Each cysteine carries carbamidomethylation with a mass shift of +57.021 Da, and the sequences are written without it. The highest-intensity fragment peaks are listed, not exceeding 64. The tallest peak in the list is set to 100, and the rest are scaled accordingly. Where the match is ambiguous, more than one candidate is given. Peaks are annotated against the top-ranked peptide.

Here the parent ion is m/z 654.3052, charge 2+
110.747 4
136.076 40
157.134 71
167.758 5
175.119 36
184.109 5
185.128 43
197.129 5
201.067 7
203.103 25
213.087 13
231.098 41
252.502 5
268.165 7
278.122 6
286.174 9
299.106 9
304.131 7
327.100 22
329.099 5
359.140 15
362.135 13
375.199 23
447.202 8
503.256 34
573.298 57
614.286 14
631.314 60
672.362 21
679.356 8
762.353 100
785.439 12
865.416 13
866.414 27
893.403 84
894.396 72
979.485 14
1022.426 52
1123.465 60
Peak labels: 175.119 y1 +R, 375.199 y3 +AE, 503.256 y4 +Q, 631.314 y5 +Q, 762.353 y6 +M, 893.403 y7 +M, 447.202 y7^2, 1022.426 y8 +E, 1123.465 y9 +T, 185.128 b2 +AL, 286.174 b3 +T, 614.286 y5-NH3, 268.165 b3-H2O, 157.134 a2, 203.103 int(TE-CO), 213.087 int(TE-H2O), 231.098 int(TE), 362.135 int(TEM)
Best match: ALTEMMQQAER [firm]
Calculated mass: 1306.6010 Da
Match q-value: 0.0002
Precursor neutral mass: 1306.596 Da

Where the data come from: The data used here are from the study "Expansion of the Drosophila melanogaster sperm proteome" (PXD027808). Origin (species): Drosophila melanogaster. Sperm in LDS buffer with reducing agent, 1D SDS-PAGE, in-gel trypsin digestion; nano C18 EASY-spray column, 120 min acetonitrile gradient; Q Exactive, data-dependent Top 20 MS/MS. Sample details: strain: w1118; material: sperm from seminal vesicles; time: 7 days old; medium: cornmeal medium. The digest was prepared with trypsin. Source instrument: Q Exactive.